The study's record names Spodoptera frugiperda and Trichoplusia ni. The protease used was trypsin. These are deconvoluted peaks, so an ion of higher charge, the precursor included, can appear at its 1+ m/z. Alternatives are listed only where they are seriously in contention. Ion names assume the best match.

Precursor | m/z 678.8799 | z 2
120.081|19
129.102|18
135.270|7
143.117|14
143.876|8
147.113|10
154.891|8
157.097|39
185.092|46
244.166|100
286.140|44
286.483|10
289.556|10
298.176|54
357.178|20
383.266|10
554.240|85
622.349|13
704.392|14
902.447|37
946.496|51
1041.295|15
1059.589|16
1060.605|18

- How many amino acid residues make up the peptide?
  Number of residues: 12.

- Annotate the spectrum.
  147.113 = y1 +K | 244.166 = y2 +P | 704.392 = y6 | 946.496 = y8 +NQ | 1059.589 = y9 +L | 185.092 = b2 +SP | 298.176 = b3 +L | 129.102 = y1-H2O | 157.097 = a2 | 120.081 = imm F

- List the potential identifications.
  SPLLNQAFEIPK
Certainty: very high, 99%

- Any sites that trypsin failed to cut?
  No, none.

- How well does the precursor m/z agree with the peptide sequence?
  The theoretical m/z is 678.8797, which gives an error of +0.3 ppm.